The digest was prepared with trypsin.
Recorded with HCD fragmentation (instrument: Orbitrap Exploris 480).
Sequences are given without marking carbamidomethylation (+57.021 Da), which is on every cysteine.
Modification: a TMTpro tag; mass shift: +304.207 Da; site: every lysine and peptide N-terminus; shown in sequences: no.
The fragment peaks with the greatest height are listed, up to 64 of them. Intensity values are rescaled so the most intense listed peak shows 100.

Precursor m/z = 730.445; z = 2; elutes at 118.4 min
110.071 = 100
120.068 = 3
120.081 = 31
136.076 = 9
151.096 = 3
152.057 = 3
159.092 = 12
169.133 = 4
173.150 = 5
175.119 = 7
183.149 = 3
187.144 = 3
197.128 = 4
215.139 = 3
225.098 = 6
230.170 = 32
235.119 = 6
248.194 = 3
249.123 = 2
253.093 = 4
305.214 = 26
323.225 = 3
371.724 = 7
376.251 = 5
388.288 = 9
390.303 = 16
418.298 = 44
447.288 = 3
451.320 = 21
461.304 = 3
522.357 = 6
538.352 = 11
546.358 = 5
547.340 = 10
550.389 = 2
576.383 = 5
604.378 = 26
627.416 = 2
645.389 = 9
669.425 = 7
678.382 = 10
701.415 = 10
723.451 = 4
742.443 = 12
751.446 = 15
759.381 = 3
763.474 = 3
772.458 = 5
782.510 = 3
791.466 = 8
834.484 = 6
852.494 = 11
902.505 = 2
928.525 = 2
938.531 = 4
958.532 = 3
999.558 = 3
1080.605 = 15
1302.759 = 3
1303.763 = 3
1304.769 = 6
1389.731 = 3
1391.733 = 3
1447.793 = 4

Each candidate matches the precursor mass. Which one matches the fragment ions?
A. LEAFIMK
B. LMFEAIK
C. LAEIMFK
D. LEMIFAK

Chosen: D (LEMIFAK).

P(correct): 99%
Fragment ions: 120.081 (imm. F) | 305.214 (intact tag) | 390.303 (a1) | 418.298 (b1) | 451.320 (y1) | 522.357 (y2) | 547.340 (b2) | 669.425 (y3) | 678.382 (b3) | 763.474 (a4) | 782.510 (y4) | 791.466 (b4) | 938.531 (b5)
Probable second peptide in the scan: LWFTLDHPPKDWAYSK (4+, m/z 729.91): 538.352 (y2) | 604.378 (b2) | 701.415 (y3) | 751.446 (b3) | 772.458 (y4) | 852.494 (b4) | 958.532 (y5) | 1080.605 (b6)